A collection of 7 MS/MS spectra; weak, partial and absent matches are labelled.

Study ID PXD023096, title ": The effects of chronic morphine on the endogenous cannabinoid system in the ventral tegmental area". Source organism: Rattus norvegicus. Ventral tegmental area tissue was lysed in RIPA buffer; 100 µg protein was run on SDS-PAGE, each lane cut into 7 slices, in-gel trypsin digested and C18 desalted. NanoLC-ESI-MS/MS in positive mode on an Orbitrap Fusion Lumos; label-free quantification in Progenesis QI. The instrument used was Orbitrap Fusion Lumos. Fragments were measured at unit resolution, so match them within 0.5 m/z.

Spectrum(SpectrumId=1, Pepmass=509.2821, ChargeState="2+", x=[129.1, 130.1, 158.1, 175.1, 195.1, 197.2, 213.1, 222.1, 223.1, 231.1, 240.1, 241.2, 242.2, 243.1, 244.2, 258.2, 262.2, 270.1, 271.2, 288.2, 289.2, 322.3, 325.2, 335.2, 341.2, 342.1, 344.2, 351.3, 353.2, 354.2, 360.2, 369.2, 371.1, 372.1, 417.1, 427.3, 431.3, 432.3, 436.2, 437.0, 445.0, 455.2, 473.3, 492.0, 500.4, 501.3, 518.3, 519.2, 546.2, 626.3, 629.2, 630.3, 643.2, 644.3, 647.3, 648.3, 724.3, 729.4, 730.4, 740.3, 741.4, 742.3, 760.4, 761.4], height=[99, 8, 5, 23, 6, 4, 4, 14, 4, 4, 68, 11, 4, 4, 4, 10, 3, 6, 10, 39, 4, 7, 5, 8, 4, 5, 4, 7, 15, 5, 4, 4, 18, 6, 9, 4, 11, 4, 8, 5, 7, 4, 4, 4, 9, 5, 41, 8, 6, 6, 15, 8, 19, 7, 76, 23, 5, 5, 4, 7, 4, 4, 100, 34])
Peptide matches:
1) EKIETELR (55%)
2) (ac)-SKIETELR (30%)
Another sequence also explains some of the peaks.
Neutral mass: 1016.550 Da
Fragment annotation for the first candidate:
  158.1 y1-NH3
  175.1 y1
  240.1 b2-H2O
  258.2 b2
  271.2 y2-NH3
  288.2 y2
  353.2 b3-H2O
  371.1 b3
  372.1 b3 13C
  417.1 y3
  500.4 precursor-H2O^2
  518.3 y4
  519.2 y4 13C
  629.2 y5-H2O
  647.3 y5
  648.3 y5 13C
  730.4 b6
  742.3 y6-H2O
  760.4 y6
  761.4 y6 13C

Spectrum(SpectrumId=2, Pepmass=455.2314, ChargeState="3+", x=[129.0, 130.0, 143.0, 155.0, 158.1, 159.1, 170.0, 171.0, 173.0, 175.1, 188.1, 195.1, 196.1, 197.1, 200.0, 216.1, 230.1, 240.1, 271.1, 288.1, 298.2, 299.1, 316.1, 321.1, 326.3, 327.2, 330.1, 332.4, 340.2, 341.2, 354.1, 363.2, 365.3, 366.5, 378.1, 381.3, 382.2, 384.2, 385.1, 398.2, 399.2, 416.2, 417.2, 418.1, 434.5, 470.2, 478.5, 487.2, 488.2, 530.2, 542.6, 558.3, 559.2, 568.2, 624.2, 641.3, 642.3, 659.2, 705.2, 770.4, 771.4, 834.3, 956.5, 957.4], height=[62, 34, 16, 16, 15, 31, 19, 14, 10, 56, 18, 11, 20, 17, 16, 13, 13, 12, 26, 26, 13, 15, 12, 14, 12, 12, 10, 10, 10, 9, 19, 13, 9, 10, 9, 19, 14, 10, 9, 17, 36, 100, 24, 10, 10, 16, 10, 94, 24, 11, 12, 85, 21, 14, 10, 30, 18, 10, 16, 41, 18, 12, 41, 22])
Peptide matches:
1) NTKWEM(ox)AAQLR (99%)
Monoisotopic mass: 1362.6714 Da | Matched intensity: 50% | Neutral mass: 1362.672 Da | Stretches of unproven order: N1-T2, K3-W4
Fragment annotation:
  158.1 y1-NH3
  159.1 immonium W
  175.1 y1
  188.1 a2
  216.1 b2
  288.1 y2
  316.1 a3
  321.1 b5-H2O^2
  330.1 b5^2
  398.2 y3-H2O
  399.2 y3-NH3
  416.2 y3
  417.2 y3 13C
  470.2 y4-NH3
  487.2 y4
  488.2 y4 13C
  530.2 b4
  558.3 y5
  559.2 y5 13C
  641.3 b5-H2O
  659.2 b5
  705.2 y6
  834.3 y7

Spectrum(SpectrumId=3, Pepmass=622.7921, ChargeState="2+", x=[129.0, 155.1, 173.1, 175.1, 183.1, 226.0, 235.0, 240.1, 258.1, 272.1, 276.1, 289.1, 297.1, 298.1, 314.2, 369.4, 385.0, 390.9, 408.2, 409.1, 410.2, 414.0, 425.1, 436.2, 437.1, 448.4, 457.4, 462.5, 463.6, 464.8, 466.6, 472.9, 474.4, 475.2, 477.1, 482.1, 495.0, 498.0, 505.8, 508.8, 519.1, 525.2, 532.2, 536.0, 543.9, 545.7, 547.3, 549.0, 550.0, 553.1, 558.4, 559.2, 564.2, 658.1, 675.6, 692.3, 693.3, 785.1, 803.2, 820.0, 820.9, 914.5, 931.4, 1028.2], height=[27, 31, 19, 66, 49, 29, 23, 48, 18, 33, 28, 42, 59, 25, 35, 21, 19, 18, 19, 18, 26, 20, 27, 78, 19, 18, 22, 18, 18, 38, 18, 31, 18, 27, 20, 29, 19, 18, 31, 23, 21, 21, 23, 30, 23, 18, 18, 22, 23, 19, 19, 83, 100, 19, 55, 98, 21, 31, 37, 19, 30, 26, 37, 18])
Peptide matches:
1) (-h2o)-EANQQQQFNR (99%)
Monoisotopic mass: 1243.5694 Da | Matched intensity: 32% | Neutral mass: 1243.570 Da | Stretches of unproven order: E1-A2
Fragment annotation:
  155.1 a2
  175.1 y1
  183.1 b2
  289.1 y2
  297.1 b3
  425.1 b4
  436.2 y3
  437.1 y3 13C
  525.2 a5
  553.1 b5
  564.2 y4
  692.3 y5
  693.3 y5 13C

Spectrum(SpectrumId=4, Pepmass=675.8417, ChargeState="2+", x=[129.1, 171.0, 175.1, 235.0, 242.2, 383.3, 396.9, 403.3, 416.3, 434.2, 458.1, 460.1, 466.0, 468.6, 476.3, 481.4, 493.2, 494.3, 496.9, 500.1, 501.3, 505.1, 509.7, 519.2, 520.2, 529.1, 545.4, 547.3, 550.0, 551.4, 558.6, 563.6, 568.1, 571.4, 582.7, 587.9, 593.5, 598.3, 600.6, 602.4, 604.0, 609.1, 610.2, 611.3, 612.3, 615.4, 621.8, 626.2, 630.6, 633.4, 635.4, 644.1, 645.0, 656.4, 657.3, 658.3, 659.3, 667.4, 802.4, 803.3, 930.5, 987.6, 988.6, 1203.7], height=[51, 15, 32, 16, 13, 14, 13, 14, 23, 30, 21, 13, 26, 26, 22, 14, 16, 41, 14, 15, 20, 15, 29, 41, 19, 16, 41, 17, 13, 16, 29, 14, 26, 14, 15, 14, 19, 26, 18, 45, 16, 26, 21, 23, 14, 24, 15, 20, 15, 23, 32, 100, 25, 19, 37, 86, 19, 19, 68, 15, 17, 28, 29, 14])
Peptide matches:
1) M(ox)SEGKKEELQR (99%)
Monoisotopic mass: 1349.6609 Da | Matched intensity: 25% | Neutral mass: 1349.669 Da | Stretches of unproven order: K6-E7, L9-Q10
Fragment annotation:
  175.1 y1
  235.0 b2
  416.3 y3
  466.0 y7^2
  494.3 y8^2
  545.4 y4
  602.4 y10^2
  657.3 y5-NH3
  802.4 y6
  803.3 y6 13C
  930.5 y7
  987.6 y8
  1203.7 y10

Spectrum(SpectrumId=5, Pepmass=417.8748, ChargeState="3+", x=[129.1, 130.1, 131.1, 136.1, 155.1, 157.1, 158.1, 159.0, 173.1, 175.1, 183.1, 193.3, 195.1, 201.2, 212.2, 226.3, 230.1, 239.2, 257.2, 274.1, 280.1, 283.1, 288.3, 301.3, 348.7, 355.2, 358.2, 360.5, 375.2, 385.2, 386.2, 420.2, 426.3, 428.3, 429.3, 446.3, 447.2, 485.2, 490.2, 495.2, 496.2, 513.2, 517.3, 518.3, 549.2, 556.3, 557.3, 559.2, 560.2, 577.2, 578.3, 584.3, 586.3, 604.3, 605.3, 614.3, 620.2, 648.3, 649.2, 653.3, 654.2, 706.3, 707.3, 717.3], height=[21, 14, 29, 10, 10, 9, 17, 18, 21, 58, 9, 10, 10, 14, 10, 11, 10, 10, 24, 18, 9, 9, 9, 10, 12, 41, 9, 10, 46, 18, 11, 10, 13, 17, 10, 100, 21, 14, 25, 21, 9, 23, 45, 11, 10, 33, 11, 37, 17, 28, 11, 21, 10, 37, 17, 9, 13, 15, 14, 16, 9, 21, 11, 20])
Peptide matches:
1) RM(ox)DASASAATVR (99%)
Monoisotopic mass: 1250.6037 Da | Matched intensity: 47% | Neutral mass: 1250.603 Da | Stretches of unproven order: R1-A4
Fragment annotation:
  129.1 a1
  157.1 y1-H2O
  158.1 y1-NH3
  175.1 y1
  257.2 y2-NH3
  274.1 y2
  358.2 y3-NH3
  375.2 y3
  428.3 y4-H2O
  446.3 y4
  447.2 y4 13C
  490.2 b4
  517.3 y5
  518.3 y5 13C
  559.2 b5-H2O
  577.2 b5
  578.3 b5 13C
  604.3 y6
  605.3 y6 13C
  648.3 b6

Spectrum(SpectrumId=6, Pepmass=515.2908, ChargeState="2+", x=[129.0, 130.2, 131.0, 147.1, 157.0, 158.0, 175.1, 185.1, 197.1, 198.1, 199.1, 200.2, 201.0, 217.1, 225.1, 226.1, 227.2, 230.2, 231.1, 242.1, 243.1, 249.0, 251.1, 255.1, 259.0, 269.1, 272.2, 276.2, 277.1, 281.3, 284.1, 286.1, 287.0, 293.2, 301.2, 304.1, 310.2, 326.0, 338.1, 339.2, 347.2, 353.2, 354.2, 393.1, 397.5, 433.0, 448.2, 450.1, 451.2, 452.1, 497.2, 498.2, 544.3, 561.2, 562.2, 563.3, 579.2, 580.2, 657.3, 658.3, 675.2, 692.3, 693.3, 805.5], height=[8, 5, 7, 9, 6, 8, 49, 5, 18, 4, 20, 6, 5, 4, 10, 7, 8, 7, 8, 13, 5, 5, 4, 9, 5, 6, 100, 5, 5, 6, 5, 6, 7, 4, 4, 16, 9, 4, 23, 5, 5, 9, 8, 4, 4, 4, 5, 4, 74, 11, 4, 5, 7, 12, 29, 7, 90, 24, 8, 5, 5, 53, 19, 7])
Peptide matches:
1) (-nh3)-QLLLQFER (99%)
Monoisotopic mass: 1028.5655 Da | Matched intensity: 55% | Neutral mass: 1028.567 Da | Stretches of unproven order: Q1-L2, Q5-F6
Fragment annotation:
  157.0 y1-H2O
  158.0 y1-NH3
  175.1 y1
  197.1 a2
  225.1 b2
  286.1 y2-H2O
  287.0 y2-NH3
  304.1 y2
  310.2 a3
  338.1 b3
  451.2 y3 or b4
  561.2 y4-H2O
  562.2 b5-NH3 or y4-NH3
  579.2 y4
  580.2 y4 13C
  675.2 y5-NH3
  692.3 y5
  693.3 y5 13C
  805.5 y6

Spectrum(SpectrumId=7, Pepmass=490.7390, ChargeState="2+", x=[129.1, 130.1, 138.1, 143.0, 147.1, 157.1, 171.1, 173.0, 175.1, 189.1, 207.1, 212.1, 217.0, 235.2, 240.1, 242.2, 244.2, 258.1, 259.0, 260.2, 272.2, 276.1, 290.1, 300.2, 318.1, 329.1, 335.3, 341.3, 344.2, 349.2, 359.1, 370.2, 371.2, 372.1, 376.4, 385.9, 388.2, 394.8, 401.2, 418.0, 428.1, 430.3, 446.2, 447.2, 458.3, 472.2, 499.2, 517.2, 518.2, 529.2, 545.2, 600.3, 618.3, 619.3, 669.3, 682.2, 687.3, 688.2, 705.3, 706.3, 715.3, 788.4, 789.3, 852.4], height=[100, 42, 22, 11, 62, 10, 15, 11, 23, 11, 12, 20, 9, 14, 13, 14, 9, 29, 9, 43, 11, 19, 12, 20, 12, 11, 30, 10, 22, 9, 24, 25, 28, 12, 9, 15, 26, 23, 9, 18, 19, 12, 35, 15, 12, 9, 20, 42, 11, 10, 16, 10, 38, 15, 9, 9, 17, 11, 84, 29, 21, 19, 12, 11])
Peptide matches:
1) GAM(ox)STEQIK (99%)
Monoisotopic mass: 979.4644 Da | Matched intensity: 50% | Neutral mass: 979.463 Da | Stretches of unproven order: G1-A2
Fragment annotation:
  129.1 b2 or y1-H2O
  147.1 y1
  242.2 y2-H2O
  258.1 b3-H2O
  260.2 y2
  276.1 b3
  370.2 y3-H2O
  371.2 y3-NH3
  388.2 y3
  446.2 b5-H2O
  499.2 y4-H2O
  517.2 y4
  518.2 y4 13C
  600.3 y5-H2O
  618.3 y5
  619.3 y5 13C
  687.3 y6-H2O
  705.3 y6
  706.3 y6 13C
  852.4 y7